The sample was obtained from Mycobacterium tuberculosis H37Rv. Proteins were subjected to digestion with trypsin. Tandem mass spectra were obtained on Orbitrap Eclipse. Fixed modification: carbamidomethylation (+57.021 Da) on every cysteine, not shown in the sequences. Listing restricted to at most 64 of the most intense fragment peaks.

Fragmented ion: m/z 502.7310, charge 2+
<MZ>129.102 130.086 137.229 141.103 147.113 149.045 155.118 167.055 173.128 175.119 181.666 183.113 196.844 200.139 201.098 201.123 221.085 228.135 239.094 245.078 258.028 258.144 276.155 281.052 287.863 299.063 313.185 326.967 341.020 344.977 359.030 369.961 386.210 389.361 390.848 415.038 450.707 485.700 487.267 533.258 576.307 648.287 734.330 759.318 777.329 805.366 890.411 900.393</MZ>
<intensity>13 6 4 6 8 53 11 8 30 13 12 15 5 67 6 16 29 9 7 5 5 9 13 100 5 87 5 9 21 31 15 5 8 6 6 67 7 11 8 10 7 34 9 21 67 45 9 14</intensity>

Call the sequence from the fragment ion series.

Precursor at m/z 502.7310 and 2+, hence neutral mass 1003.447 Da.

y series read C-terminus first; origin at water plus a proton (19.018):
y1 147.113: +128.095 = K
y2 276.155: +129.042 = E
y4 533.258: +257.103 = a gap that may be A + W, or C(+57.02) + P, or E + Q (this step gives no order)
y5 648.287: +115.029 = D
y6 777.329: +129.042 = E
y7 890.411: +113.082 = L/I
MH+ exceeds the last y ion by 114.04, corresponding to N

Together the steps give NLED[gap 257.103]EK, with each open stretch written as its mass. Mass does not tell L from I, so L stands for either.

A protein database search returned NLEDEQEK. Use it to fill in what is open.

- EQ: calculated 257.101, observed 257.103
The whole peptide comes to 1003.446 Da, against 1003.447 measured.

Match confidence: 99%
Peak labels:
129.102 → y1-H2O
130.086 → y1-NH3
147.113 → y1
200.139 → a2
228.135 → b2
258.144 → y2-H2O
276.155 → y2
533.258 → y4
648.287 → y5
759.318 → y6-H2O
777.329 → y6
890.411 → y7